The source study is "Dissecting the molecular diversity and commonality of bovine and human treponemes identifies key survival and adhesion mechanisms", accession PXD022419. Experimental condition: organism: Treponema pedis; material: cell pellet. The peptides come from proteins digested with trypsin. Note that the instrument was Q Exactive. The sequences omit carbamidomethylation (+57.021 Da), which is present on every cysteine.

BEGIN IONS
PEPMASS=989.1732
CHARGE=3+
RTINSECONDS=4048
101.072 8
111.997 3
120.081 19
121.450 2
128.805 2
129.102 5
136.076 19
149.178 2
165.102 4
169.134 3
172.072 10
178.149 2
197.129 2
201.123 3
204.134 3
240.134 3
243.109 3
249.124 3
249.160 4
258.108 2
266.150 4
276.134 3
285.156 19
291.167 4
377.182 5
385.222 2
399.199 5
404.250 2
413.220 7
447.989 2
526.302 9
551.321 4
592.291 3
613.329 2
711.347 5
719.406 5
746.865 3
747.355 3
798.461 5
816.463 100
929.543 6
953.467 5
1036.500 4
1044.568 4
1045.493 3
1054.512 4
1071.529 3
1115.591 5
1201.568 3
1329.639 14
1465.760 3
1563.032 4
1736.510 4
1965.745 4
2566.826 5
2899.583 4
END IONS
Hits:
* NGLNPDKDVTFQYLSSAADIPPAFLSGK (confidence 99%)
Monoisotopic mass: 2964.4869 Da
Precursor mass error: +3.7 ppm
Share of listed intensity explained: 81%
Bond coverage: 17 of 27
Measured neutral mass: 2964.498 Da
Order not fixed by the main ion series: N1-G2, P5-V9, L14-A17, P22-A23, G27-K28
Peak assignments: {"Q immonium": 101.072, "F immonium": 120.081, "y1-H2O+": 129.102, "Y immonium": 136.076, "b2+": 172.072, "int VT": 201.123, "y2+": 204.134, "int TF": 249.124, "int AAD": 258.108, "int PPA": 266.150, "int FQ": 276.134, "b3+": 285.156, "y3+": 291.167, "int TFQ": 377.182, "b4+": 399.199, "y4+": 404.250, "int PPAF": 413.220, "int PPAFL": 526.302, "y5+": 551.321, "b11-H2O++": 592.291, "int PPAFLS": 613.329, "y7+": 719.406, "b13++": 746.865, "y8-H2O+": 798.461, "y8+": 816.463, "y9+": 929.543, "b9+": 953.467, "b10-H2O+": 1036.500, "y10+": 1044.568, "b10+": 1054.512, "y11+": 1115.591, "b11+": 1201.568, "b12+": 1329.639}